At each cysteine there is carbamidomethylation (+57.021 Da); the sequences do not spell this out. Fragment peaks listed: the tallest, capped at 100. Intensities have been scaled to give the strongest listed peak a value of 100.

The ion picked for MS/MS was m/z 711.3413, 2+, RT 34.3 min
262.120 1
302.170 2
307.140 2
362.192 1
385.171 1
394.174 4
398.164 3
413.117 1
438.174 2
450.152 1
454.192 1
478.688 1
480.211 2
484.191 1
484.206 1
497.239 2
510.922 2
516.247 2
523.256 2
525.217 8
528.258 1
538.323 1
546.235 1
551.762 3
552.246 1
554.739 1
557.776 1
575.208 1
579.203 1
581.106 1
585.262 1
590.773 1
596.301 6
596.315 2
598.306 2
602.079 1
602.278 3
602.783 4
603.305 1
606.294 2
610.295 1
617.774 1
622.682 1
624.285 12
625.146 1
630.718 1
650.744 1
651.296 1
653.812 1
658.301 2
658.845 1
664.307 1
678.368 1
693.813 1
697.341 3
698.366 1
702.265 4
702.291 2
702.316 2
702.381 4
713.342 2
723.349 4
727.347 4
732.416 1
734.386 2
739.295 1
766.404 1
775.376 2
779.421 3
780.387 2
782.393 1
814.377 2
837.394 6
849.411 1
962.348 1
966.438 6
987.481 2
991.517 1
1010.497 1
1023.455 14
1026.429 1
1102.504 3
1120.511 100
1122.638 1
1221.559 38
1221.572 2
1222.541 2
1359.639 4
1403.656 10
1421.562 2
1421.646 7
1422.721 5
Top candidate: TVTPGENVVMSCK
Est. probability: 0.99
Modifications: only the fixed ones
Formula: C58H100N16O21S2
Monoisotopic mass: 1420.6690 Da
Mass error: -0.7 ppm
Bond coverage: 10 of 12
Assignments:
  302.170 b3
  307.140 y2
  385.171 internal-TPGE
  394.174 y3
  398.164 internal-PGEN
  525.217 y4
  551.762 y10-18^2
  552.246 y10-17^2
  596.301 internal-PGENVV
  602.278 y11-18^2
  602.783 y11-18^2+i
  624.285 y5
  723.349 y6
  780.387 b8-18
  837.394 y7
  966.438 y8
  1010.497 b10-18
  1023.455 y9
  1102.504 y10-18
  1120.511 y10
  1221.559 y11

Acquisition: The protease used was trypsin. Which instrument? timsTOF Pro.